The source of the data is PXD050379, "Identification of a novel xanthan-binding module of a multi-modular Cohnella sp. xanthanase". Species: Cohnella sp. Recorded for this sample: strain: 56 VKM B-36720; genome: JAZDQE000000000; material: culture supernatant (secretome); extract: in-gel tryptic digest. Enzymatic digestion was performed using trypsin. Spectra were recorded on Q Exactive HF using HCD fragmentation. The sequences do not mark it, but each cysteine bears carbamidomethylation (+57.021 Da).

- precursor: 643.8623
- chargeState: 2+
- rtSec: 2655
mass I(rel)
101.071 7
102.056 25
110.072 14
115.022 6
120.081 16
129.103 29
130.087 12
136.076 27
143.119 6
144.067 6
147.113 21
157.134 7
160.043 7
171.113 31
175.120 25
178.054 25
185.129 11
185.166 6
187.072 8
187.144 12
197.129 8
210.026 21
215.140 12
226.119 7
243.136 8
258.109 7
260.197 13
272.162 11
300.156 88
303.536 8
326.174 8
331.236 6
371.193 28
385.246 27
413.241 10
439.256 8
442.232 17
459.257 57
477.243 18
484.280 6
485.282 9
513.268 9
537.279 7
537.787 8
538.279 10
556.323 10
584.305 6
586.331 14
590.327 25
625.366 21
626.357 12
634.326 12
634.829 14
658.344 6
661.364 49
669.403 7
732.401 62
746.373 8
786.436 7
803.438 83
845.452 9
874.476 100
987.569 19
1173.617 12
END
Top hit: IGEIAAAAITNSR [confident]
Mods: none
Elemental formula: C54H95N17O19
Calculated mass: 1285.6990 Da
Precursor error: +8.6 ppm
Matched intensity: 60%
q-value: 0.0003
From protein: M20/M25/M40 family metallo-hydrolase (KB449_10465, A0ABT6TEX2)
Position in protein: 172-184
Neutral mass: 1285.710 Da
Order taken from the database: T10-S12
Peak identities:
mz,ion
874.476,y9
300.156,b3
803.438,y8
732.401,y7
661.364,y6
171.113,b2
371.193,GEIA internal
385.246,a4
590.327,y5
102.056,immonium E
175.120,y1
987.569,y10
477.243,y4
187.144,IT-CO internal
1173.617,y12
626.357,b7
215.140,IT internal
185.129,IA internal
272.162,a3
413.241,b4
485.282,y10-H2O^2
187.072,GE internal
197.129,IT-H2O internal
243.136,EI internal
157.134,IA-CO internal
484.280,b5
143.119,a2